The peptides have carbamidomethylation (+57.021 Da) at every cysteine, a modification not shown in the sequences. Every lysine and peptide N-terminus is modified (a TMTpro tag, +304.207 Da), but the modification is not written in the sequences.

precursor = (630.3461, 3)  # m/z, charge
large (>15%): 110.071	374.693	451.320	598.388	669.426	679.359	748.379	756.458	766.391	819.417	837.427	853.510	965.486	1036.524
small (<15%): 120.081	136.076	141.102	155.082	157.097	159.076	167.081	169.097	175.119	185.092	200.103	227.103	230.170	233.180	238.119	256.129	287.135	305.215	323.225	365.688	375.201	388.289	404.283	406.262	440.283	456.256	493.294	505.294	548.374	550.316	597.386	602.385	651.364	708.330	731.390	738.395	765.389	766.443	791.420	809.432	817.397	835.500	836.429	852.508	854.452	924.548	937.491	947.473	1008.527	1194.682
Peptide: TSGESAQAPSAFK
Conf.: near certain
Chemical formula: C70[13C]14H135N17[15N]4O27
Calculated monoisotopic mass: 1888.0187 Da
Share of listed intensity explained: 81%
Observed mass: 1888.016 Da
Termini: one end was not made by the enzyme
Residues whose order the peaks leave open: none
Annotation: y1 = 451.320 | y2 = 598.388 | y3 = 669.426 | y4 = 756.458 | y5 = 853.510 | y6 = 924.548 | b1 = 406.262 | b2 = 493.294 | b3 = 550.316 | b4 = 679.359 | b5 = 766.391 | b6 = 837.427 | b7 = 965.486 | b8 = 1036.524 | y5-H2O = 835.500 | b5-H2O = 748.379 | b6-H2O = 819.417 | b7-H2O = 947.473 | a4 = 651.364 | a5 = 738.395 | a6 = 809.432 | a7 = 937.491 | a8 = 1008.527 | int. AP-CO = 141.102 | int. PS-CO = 157.097 | int. SA = 159.076 | int. PS-H2O = 167.081 | int. AP = 169.097 | int. PS = 185.092 | int. AQ = 200.103 | int. APS-H2O = 238.119 | int. APS = 256.129 | int. SAQ = 287.135 | F immonium = 120.081 | whole tag = 305.215

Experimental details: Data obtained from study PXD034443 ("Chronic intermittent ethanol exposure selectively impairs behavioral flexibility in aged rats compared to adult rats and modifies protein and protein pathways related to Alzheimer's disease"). The sample was taken from Rattus norvegicus. Experimental condition: material: hippocampus; time: young adult (8 weeks old at start); tmt mix: ethanol gavage and water gavage rats; fraction: 1. Proteolysis was carried out with trypsin. Run on Q Exactive HF.